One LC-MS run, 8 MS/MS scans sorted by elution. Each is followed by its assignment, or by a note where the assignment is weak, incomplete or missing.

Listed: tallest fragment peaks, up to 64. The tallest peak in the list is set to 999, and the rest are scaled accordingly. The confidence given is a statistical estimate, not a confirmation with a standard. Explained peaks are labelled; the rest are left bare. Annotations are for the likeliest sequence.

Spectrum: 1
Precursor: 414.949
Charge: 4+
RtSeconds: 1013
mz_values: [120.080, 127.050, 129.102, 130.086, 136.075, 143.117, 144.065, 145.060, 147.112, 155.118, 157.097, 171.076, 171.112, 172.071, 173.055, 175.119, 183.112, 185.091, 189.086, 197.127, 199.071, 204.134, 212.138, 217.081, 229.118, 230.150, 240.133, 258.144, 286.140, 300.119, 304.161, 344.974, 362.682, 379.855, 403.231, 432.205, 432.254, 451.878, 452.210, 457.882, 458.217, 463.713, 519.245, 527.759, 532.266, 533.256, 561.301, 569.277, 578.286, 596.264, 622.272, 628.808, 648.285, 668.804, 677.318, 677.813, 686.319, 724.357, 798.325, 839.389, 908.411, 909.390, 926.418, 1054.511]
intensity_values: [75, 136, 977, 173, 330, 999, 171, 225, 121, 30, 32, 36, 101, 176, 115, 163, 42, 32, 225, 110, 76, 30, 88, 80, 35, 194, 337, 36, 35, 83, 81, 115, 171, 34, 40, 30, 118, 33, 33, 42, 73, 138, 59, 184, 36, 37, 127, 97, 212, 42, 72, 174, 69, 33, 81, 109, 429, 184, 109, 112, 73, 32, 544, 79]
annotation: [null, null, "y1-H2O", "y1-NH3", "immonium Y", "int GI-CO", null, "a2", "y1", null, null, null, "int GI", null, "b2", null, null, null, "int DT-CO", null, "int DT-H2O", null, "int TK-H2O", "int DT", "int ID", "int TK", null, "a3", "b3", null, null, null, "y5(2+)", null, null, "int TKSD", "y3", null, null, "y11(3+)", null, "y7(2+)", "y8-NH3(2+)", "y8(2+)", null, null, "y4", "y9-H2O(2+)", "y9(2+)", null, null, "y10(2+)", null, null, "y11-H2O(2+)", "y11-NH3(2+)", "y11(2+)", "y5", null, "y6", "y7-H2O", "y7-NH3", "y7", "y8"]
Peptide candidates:
#1 N(+0.98)GIDTTKSDYEREK (90%)
Modified residues: deamidation on N1 | Protein match: Mitochondria-targeted chaperonin (CPN60_1, B7FQ72) | Taxon: Phaeodactylum tricornutum | Precursor neutral mass: 1655.767 Da

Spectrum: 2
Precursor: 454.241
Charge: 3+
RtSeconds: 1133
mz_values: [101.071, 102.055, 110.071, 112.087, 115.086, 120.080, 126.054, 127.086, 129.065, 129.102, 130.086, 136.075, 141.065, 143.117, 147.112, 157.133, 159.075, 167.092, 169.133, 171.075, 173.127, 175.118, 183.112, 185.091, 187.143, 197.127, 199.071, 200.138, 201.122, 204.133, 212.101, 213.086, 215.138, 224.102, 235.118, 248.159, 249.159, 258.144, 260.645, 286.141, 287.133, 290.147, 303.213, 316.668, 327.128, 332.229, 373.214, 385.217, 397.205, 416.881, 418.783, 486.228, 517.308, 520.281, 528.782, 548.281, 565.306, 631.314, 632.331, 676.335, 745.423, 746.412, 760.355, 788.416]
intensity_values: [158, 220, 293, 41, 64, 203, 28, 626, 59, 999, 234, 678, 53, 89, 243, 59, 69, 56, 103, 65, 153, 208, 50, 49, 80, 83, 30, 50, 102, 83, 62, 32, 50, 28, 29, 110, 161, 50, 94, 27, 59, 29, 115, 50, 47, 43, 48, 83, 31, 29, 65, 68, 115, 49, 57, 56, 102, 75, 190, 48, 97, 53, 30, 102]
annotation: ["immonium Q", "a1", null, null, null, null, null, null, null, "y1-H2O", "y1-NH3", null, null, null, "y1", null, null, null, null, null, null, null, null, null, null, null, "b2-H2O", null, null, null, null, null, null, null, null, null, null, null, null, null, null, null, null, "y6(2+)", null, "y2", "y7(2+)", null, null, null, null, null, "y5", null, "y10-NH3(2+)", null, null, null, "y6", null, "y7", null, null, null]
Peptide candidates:
#1 ESAQSIIDGGAK(+57.02)K (40%)
Precursor neutral mass: 1359.701 Da

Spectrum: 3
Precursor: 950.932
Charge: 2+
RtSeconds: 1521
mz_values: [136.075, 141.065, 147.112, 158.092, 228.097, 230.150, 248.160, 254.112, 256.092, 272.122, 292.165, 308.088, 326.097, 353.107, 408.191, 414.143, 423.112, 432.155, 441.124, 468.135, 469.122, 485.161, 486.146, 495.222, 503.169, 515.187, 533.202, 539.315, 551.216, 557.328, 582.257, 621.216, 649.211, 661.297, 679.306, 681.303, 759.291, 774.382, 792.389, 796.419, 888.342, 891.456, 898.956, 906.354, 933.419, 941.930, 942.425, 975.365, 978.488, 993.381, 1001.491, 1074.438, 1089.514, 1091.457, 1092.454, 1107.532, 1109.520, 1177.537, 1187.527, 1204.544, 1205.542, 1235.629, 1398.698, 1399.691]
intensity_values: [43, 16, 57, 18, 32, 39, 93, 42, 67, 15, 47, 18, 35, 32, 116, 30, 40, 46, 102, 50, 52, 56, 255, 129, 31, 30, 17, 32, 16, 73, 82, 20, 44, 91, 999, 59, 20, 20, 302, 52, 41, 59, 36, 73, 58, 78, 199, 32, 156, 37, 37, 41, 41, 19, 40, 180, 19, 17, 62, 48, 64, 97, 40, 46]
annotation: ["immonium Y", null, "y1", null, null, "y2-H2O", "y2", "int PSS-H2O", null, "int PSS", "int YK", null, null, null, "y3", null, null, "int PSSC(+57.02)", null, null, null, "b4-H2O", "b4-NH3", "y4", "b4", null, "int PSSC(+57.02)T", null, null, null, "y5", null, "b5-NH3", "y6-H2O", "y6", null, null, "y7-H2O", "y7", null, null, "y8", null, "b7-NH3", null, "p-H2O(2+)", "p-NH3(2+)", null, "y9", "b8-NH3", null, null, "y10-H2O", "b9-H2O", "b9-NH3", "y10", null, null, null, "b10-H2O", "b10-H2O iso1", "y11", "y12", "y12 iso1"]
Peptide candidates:
#1 QSDD(+57.02)YKESVLPSSC(+57.02)TK (25%)
#2 QSD(+57.02)DYKESVLPSSC(+57.02)TK (25%)
#3 (+57.02)-QSDDYKESVLPSSC(+57.02)TK (5%)
Precursor neutral mass: 1899.849 Da

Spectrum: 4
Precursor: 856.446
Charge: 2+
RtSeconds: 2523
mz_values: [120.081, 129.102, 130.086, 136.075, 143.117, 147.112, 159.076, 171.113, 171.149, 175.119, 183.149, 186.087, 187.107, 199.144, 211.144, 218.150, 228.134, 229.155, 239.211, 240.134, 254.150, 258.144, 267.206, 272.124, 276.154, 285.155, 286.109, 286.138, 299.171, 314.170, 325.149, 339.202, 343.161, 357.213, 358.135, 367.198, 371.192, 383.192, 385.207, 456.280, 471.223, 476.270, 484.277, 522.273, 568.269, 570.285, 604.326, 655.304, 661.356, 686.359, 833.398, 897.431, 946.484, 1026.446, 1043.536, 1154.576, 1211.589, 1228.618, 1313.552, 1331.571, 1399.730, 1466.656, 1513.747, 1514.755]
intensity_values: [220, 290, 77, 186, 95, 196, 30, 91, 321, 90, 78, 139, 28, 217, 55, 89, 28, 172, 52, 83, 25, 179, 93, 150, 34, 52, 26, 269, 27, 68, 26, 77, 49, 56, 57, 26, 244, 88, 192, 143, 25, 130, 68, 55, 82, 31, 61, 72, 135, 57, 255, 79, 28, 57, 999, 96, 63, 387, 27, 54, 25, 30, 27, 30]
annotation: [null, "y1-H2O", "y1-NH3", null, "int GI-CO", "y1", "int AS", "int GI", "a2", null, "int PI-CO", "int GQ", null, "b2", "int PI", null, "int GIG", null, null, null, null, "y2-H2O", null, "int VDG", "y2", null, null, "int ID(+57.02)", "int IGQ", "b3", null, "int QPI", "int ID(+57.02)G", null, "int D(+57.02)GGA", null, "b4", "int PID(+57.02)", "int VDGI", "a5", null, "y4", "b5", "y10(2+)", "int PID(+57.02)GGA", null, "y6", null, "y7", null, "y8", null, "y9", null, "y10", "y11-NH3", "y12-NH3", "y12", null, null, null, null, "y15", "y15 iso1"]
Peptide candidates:
#1 VVDGIGQPID(+57.02)GGASLEK (75%)
Precursor neutral mass: 1710.877 Da

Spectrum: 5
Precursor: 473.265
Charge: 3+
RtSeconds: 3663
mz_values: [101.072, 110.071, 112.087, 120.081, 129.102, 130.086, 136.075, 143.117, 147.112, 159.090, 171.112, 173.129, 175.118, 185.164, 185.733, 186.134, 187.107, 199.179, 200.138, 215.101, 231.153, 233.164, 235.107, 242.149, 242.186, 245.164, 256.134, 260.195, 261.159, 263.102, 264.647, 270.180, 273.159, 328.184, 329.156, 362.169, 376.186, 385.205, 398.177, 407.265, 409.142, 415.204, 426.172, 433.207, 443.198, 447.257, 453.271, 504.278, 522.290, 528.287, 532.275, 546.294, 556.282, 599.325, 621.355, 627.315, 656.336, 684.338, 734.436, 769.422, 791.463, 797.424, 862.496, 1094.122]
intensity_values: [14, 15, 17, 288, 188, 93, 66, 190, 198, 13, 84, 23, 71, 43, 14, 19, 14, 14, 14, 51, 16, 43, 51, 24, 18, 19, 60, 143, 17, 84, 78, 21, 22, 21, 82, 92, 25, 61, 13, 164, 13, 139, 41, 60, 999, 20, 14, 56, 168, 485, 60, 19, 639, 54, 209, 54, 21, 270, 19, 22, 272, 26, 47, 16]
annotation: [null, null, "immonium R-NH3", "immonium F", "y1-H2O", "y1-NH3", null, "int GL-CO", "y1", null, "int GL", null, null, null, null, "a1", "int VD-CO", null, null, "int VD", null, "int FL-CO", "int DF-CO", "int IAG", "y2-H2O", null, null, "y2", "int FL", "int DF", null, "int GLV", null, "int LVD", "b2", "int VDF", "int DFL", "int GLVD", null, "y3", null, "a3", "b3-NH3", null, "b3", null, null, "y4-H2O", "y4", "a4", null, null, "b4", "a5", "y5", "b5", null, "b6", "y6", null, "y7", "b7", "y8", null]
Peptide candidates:
#1 (+57.02)-RDNIAGLVDFLK (65%)
#2 RD(+57.02)NIAGLVDFLK (10%)
Precursor neutral mass: 1416.773 Da

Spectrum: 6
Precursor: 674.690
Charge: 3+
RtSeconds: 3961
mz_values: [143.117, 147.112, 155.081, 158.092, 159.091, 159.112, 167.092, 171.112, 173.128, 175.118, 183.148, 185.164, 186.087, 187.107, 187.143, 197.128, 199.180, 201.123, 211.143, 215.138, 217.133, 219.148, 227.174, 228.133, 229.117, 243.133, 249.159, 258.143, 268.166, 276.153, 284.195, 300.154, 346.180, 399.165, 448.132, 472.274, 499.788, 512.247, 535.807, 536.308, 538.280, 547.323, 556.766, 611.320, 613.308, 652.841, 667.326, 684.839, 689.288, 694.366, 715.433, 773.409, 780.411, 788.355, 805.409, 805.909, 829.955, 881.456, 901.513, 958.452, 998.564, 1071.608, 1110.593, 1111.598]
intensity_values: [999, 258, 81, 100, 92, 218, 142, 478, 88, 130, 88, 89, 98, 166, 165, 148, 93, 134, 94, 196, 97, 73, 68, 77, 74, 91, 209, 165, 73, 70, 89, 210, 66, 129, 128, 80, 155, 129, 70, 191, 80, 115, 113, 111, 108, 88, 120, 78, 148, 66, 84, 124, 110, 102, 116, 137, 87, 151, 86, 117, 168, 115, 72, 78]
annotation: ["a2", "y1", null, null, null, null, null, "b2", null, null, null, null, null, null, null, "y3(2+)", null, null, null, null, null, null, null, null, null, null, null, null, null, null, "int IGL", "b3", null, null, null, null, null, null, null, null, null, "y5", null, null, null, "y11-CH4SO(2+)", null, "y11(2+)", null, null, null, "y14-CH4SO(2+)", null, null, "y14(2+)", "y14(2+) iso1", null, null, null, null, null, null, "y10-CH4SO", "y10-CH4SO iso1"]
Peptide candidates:
#1 GLEIGLAH(+57.02)GYFLM(+15.99)GPFVK (35%)
Precursor neutral mass: 2021.048 Da

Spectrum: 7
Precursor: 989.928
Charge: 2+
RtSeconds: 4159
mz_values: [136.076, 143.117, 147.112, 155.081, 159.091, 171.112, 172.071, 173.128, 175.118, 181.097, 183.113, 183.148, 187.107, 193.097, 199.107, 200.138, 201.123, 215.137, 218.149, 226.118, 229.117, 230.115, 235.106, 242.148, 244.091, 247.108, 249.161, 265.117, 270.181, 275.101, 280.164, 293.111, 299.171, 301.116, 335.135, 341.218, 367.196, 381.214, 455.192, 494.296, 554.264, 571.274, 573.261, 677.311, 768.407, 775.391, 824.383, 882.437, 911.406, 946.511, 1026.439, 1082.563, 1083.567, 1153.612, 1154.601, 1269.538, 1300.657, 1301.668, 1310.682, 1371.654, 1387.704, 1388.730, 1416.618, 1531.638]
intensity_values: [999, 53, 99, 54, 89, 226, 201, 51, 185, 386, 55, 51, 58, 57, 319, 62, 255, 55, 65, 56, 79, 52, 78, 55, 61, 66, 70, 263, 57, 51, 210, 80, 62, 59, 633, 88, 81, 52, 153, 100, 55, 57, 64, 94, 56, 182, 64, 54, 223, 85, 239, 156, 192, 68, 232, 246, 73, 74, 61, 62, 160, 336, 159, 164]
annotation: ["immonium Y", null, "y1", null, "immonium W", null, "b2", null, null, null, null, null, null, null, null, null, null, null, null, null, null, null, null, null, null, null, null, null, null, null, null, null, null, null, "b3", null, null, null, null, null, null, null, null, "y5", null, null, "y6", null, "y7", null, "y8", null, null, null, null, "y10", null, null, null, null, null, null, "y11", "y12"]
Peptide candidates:
#1 NGYIDFGWDSFD(+57.02)QETK (35%)
#2 NGYIDFGWDSFDQE(+57.02)TK (35%)
Precursor neutral mass: 1977.841 Da

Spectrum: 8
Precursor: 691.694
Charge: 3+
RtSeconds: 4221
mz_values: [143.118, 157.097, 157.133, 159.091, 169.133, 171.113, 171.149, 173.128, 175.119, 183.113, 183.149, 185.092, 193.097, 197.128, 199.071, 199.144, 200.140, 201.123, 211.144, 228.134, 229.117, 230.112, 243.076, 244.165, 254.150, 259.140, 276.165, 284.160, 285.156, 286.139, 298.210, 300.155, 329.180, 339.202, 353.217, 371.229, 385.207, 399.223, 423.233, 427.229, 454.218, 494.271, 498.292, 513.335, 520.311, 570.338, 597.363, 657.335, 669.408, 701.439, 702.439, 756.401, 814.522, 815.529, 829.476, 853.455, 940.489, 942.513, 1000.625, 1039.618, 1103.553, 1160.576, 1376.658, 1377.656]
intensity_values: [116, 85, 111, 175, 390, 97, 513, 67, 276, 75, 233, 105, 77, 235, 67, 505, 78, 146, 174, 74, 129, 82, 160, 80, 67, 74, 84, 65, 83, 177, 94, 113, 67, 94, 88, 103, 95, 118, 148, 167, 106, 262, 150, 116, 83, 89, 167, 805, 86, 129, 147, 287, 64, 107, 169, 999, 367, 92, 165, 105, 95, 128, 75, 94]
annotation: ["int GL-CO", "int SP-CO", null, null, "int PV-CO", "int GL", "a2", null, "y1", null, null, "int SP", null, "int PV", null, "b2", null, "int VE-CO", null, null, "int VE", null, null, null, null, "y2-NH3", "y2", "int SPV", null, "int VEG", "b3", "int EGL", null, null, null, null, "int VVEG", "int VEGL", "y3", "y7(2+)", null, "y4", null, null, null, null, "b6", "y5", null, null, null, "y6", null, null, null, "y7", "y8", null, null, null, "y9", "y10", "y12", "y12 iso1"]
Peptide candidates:
#1 VVVEGLVDTGYSPVYAFTR selected as M+1 (99%)
Modified residues: none | Protein match: NmrA-like domain-containing protein (PTTT1_LOCUS33160, A0A8J9X8W0) | Taxon: Phaeodactylum tricornutum | Precursor neutral mass: 2072.060 Da (M+1 peak)

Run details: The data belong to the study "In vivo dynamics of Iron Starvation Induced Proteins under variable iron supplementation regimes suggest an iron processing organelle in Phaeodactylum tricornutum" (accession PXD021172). The sample was sourced from Phaeodactylum tricornutum. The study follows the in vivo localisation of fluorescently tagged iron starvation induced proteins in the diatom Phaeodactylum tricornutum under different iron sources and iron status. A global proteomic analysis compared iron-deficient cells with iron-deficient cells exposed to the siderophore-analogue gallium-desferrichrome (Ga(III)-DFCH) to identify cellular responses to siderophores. Conditions of this sample: material: cells. Proteolytic enzyme: trypsin. The peptides were measured on Q Exactive Plus.